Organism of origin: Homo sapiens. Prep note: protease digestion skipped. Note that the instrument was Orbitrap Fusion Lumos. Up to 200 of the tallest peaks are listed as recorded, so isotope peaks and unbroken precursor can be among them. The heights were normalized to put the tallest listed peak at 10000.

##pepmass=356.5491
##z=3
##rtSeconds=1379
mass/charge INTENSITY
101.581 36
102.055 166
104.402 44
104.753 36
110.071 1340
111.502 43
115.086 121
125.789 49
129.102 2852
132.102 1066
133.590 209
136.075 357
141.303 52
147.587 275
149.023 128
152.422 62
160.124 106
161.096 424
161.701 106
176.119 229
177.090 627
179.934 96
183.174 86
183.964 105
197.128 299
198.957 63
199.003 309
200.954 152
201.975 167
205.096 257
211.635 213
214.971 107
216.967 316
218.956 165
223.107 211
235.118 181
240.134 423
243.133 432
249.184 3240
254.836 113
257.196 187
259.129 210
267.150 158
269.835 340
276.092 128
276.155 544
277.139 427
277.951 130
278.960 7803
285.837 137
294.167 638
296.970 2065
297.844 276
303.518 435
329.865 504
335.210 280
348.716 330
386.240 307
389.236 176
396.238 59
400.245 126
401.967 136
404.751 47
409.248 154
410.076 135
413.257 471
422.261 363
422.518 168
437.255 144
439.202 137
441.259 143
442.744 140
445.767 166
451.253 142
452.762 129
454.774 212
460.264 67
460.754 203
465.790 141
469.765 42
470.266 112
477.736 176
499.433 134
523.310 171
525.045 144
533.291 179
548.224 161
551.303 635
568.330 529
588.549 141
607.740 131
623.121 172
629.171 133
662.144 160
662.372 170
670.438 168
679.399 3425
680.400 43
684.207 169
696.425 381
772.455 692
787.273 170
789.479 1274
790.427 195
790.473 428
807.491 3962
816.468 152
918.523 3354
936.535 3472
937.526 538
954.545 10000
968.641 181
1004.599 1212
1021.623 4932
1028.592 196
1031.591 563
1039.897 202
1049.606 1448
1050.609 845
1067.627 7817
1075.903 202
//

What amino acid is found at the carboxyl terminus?
Leucine or isoleucine, symbol L/I.

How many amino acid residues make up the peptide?
Length: 8 residues.

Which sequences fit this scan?
HRKEKKEL - confident

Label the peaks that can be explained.
  132.102 y1
  389.236 y3
  465.790 y7++
  294.167 b2
  147.587 b2++
  422.261 b3
  211.635 b3++
  551.303 b4
  276.155 b4++
  679.399 b5
  807.491 b6
  936.535 b7
  243.133 y2-H2O
  277.139 b2-NH3
  533.291 b4-H2O
  267.150 b4-H2O++
  662.372 b5-NH3
  789.479 b6-H2O
  790.473 b6-NH3
  918.523 b7-H2O
  523.310 a4
  1067.627 parent
  386.240 int(KEK)
  102.055 immonium E
  110.071 immonium H
  680.400 b5 iso1

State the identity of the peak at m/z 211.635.
m/z 211.635 = b3++; the first 3 residues (HRK), charge 2+.

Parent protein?
Deubiquitinase OTUD6B (OTUD6B, Q8N6M0), residues 19 to 26.

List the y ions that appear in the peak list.
y1, y3 and y7.